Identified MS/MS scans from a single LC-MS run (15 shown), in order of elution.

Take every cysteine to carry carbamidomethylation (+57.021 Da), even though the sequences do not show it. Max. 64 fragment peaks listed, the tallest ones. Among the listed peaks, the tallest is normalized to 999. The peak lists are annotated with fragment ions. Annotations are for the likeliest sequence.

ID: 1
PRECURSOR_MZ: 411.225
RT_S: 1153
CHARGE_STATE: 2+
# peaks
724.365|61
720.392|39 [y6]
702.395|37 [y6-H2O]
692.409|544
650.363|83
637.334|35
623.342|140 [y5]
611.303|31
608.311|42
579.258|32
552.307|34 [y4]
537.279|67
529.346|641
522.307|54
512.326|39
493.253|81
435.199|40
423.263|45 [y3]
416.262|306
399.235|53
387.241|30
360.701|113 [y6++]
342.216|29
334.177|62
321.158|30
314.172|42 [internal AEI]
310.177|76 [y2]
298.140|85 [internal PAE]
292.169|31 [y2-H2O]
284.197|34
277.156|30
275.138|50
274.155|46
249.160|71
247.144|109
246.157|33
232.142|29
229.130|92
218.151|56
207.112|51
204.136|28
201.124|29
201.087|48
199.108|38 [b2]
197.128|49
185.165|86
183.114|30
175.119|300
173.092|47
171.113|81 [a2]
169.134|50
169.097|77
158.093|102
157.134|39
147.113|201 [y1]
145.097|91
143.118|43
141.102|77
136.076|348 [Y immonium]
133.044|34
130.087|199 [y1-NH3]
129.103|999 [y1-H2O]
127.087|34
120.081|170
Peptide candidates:
#1 TPAEIYK | confident, 99%

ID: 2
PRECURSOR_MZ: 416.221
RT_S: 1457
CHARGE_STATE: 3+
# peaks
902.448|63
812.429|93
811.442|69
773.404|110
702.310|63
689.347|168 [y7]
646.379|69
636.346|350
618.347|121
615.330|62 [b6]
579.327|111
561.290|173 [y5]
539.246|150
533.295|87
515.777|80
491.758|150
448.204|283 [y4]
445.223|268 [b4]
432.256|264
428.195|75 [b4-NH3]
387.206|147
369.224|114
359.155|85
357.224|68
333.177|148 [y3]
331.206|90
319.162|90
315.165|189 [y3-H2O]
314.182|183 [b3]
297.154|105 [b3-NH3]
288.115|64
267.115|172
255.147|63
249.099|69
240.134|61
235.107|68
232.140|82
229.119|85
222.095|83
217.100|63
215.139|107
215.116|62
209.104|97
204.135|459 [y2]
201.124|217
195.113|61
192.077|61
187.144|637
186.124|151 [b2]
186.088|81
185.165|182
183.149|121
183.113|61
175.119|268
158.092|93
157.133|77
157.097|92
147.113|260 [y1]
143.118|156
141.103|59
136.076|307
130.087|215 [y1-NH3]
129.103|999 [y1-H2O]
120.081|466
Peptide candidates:
#1 KGQMIGAIDEGK | confident, 99%

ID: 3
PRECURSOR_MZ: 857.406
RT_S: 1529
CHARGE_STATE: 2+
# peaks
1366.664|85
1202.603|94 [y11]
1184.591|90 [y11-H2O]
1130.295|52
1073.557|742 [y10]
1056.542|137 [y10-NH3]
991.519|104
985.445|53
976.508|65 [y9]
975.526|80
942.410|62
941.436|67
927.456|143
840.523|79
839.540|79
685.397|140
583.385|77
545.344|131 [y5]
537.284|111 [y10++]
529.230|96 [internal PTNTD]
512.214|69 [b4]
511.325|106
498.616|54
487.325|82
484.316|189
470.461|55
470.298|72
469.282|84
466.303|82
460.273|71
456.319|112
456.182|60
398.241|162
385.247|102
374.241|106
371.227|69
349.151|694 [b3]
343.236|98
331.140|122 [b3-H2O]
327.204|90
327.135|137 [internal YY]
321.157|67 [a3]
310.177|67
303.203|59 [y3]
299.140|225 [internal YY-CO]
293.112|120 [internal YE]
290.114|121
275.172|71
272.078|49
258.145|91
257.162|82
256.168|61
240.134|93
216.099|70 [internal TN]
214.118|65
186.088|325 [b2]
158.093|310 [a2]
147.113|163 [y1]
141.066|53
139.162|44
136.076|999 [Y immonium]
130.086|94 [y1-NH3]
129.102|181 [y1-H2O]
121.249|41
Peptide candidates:
#1 NAYYEPTNTDNKGVK | confident, 99%

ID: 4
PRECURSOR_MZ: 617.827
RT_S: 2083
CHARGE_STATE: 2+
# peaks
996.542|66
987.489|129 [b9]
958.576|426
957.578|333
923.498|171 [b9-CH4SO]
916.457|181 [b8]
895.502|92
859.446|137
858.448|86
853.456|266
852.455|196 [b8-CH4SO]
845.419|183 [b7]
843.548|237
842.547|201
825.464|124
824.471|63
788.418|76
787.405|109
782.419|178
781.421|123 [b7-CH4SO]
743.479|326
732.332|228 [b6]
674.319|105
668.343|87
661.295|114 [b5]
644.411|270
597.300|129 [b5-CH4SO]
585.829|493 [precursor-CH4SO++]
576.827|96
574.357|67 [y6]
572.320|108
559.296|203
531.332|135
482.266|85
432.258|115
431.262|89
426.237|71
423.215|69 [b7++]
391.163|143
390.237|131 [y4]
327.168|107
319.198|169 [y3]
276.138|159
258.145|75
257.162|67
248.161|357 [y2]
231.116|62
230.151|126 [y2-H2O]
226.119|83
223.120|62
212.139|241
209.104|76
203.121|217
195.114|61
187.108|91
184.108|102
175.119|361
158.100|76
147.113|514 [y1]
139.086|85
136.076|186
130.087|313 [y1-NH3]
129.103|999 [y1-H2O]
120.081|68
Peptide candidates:
#1 M[Oxidation]RIEDALAATK | confident, 99%

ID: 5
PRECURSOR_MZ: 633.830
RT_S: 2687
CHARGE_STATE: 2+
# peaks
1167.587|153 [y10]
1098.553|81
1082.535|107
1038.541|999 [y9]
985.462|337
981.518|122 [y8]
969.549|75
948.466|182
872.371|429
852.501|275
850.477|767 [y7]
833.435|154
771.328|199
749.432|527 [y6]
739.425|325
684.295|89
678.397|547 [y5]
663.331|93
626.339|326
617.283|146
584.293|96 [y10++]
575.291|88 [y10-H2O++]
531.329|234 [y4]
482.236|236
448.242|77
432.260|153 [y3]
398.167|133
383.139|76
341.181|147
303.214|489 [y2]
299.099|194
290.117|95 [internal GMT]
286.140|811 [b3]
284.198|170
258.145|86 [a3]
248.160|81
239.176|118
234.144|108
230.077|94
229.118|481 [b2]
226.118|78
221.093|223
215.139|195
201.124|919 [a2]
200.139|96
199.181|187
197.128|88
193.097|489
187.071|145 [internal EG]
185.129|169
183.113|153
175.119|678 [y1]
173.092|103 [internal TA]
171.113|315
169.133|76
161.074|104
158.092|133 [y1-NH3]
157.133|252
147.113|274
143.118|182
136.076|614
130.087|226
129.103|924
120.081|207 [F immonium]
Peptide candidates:
#1 VEGMTAFVEKR | confident, 99%
Probably co-isolated: GYVDGLNTAETK/2 at m/z 634.31, with y1 147.113, b2 221.093, y2 248.160, y4 448.242, y6 663.331, y8 833.435, y9 948.466

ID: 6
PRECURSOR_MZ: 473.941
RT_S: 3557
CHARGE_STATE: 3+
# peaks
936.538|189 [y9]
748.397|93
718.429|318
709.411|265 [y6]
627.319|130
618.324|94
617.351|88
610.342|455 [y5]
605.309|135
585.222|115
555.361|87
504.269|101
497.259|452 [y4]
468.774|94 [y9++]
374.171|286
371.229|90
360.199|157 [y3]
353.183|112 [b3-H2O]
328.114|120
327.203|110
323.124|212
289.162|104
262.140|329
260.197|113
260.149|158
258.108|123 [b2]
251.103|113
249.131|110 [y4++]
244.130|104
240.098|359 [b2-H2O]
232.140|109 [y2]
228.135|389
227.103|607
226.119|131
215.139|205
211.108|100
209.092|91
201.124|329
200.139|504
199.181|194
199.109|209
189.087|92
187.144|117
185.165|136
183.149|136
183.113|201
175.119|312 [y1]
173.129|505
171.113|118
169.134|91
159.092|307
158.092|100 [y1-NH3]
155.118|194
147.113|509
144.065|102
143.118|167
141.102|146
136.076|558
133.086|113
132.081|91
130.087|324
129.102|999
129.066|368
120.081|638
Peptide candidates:
#1 EQLIGGIVIHQGR | confident, 99%

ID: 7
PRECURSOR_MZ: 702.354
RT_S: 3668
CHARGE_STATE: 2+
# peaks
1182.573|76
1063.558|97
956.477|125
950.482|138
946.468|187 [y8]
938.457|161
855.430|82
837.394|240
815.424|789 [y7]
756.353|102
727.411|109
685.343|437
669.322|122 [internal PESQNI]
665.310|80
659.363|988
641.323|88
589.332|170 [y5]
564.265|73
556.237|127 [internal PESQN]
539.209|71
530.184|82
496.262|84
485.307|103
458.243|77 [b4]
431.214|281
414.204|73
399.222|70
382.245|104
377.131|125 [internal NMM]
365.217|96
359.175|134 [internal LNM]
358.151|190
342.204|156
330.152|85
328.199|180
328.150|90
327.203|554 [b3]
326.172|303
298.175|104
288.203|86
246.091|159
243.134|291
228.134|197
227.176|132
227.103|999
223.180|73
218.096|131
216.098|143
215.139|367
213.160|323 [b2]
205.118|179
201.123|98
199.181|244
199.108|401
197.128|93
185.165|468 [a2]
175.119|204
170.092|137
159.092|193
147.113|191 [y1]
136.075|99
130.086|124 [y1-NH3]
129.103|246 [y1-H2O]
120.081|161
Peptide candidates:
#1 VLNMMPESQNIK | confident, 99%

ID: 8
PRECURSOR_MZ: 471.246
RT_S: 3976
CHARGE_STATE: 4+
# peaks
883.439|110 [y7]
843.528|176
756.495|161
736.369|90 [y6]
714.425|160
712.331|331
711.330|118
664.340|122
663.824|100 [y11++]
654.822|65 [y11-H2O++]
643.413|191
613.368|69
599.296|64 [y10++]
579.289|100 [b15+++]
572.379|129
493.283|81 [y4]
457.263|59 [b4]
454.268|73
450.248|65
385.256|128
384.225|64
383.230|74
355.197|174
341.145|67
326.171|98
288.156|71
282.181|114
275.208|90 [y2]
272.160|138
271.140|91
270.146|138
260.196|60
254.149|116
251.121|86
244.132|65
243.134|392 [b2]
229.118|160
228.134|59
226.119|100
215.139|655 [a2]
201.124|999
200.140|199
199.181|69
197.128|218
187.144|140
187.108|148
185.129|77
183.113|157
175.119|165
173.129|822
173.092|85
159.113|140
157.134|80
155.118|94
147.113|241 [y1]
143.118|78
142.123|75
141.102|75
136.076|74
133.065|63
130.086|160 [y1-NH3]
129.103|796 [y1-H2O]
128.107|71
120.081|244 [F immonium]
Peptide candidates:
#1 LEITVEADKFNESMKK | confident, 99%

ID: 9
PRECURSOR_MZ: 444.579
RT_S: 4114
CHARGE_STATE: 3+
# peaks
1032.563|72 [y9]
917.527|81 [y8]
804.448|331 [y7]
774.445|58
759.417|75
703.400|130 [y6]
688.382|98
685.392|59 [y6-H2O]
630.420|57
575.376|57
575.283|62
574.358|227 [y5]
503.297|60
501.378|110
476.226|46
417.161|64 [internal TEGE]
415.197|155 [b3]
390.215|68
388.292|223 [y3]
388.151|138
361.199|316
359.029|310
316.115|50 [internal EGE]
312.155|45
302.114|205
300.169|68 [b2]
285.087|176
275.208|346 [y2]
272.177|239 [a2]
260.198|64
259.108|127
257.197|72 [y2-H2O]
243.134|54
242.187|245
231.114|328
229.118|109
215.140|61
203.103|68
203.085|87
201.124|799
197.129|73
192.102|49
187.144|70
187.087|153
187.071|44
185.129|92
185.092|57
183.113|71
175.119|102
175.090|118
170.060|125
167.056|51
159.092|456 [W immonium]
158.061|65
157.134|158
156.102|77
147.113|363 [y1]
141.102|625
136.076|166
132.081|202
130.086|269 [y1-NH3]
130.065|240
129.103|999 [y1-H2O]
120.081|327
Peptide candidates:
#1 LWDITEGELKK | confident, 99%

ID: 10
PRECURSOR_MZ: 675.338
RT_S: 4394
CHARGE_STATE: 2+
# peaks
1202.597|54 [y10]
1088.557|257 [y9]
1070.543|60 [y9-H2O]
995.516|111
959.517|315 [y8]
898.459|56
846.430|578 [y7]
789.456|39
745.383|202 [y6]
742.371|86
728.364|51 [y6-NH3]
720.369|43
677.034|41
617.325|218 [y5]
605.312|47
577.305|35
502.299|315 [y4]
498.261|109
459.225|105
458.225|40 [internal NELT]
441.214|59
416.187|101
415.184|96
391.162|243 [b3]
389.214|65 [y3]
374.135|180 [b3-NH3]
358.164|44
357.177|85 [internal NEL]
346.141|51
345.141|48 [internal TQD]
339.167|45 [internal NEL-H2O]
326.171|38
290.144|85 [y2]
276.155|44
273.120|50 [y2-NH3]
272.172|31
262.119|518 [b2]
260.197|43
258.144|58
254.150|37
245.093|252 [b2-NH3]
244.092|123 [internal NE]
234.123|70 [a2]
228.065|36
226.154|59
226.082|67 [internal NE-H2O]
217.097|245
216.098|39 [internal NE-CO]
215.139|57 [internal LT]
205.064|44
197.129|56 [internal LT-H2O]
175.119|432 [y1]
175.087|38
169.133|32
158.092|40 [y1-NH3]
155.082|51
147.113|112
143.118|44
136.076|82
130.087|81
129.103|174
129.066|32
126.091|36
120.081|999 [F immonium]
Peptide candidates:
#1 FNELTQDLVDR | confident, 99%

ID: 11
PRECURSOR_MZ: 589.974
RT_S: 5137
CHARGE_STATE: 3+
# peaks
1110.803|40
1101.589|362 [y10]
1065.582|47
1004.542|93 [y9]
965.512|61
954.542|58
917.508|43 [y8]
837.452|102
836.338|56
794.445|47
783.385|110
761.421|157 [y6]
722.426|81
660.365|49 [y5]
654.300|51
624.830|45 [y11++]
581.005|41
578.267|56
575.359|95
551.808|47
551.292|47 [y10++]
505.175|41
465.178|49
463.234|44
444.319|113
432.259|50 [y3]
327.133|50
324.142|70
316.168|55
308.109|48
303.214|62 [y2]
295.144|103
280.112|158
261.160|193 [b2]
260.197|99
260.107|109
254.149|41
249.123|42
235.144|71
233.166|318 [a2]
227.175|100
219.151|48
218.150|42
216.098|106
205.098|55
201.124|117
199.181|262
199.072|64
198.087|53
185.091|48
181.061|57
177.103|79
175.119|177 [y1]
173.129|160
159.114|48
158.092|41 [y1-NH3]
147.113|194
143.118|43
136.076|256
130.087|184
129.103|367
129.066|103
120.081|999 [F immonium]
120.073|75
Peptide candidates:
#1 IFVCFPSGVTEVEKR | confident, 99%

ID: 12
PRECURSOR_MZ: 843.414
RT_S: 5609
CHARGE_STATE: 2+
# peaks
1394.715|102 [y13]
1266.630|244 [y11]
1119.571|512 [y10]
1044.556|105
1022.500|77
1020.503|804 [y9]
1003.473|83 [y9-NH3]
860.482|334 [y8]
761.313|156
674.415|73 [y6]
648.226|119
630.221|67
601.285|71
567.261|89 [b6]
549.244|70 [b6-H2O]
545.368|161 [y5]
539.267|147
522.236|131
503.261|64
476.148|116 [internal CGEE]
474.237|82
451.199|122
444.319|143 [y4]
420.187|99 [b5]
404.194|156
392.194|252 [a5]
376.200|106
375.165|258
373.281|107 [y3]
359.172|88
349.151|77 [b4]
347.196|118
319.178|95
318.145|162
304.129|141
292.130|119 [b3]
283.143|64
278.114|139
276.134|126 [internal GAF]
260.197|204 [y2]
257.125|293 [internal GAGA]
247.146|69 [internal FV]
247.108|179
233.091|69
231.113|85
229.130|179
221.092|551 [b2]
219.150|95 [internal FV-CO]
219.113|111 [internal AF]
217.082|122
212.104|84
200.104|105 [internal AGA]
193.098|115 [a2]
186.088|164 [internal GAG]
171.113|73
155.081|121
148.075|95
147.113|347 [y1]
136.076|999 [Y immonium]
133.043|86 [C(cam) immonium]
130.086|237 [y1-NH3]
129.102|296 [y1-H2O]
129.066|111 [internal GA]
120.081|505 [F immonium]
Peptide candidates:
#1 YGAGAFVCGEETALIK | confident, 99%

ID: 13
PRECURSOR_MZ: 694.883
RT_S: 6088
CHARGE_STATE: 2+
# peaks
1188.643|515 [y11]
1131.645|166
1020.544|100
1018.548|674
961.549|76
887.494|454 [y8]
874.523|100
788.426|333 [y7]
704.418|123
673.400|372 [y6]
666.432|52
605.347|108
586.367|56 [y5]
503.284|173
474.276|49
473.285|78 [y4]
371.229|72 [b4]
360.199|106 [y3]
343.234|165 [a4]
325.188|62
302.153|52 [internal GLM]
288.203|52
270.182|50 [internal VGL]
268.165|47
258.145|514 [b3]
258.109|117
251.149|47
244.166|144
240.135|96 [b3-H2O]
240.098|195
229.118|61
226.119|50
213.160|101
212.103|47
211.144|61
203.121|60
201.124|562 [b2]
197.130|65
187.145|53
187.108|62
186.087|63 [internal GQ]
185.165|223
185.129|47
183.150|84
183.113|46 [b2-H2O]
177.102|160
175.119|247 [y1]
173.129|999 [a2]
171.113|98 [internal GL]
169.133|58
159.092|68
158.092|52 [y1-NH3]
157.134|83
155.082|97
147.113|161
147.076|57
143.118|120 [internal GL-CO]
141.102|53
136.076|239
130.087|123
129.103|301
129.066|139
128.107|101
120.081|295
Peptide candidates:
#1 TVGLMVDSLLGQR | confident, 99%

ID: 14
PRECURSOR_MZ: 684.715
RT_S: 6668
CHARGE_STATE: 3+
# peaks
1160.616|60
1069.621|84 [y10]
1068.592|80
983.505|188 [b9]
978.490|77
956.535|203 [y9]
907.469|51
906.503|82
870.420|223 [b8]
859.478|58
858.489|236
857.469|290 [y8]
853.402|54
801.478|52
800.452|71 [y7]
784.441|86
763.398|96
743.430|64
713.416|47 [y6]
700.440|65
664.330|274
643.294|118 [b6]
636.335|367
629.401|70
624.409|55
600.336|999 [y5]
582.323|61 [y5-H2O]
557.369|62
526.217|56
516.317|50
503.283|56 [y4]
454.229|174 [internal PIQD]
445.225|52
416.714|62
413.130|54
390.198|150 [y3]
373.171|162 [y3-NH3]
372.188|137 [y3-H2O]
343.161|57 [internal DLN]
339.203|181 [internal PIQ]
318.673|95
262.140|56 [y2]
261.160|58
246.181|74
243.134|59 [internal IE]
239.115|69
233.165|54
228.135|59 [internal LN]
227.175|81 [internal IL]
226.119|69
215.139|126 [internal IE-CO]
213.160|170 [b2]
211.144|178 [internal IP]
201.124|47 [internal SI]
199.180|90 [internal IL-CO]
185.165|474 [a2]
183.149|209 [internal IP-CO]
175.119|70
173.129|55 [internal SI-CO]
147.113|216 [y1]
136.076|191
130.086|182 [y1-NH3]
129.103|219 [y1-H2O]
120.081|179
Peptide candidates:
#1 VIEGEDLNILVGSIPIQDK | confident, 99%

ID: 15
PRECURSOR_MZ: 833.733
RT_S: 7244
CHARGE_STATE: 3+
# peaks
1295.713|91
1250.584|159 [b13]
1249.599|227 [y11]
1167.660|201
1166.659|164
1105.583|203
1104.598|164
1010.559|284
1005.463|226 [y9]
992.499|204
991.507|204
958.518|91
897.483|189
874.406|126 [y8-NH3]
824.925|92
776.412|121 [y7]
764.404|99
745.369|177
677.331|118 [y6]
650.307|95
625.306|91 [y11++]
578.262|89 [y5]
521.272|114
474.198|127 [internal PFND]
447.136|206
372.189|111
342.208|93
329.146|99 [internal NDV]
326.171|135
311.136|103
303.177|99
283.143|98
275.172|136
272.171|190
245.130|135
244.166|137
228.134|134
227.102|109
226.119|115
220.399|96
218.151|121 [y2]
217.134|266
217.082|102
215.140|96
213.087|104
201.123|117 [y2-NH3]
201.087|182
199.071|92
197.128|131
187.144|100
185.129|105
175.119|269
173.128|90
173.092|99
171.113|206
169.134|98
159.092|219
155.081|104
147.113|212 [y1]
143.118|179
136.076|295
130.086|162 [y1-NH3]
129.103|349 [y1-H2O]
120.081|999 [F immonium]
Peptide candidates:
#1 AGDGVVLASDAFFPFNDVVCEAAK | fairly confident, 90%

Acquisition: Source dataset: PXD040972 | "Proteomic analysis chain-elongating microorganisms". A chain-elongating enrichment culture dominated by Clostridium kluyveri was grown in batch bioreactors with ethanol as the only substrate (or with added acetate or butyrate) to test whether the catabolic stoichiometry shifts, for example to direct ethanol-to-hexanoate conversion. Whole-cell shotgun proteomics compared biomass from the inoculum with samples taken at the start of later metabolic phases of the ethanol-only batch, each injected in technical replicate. Cell pellets lysed by bead beating in TEAB/NaDOC/B-PER, TCA precipitation, reduction, alkylation, trypsin digestion, HLB SPE; nanoLC C18 (EASY-nLC 1200) with Q Exactive Plus Orbitrap, DDA top 10, label-free quantification. The protease here was trypsin. Fragmentation type: HCD.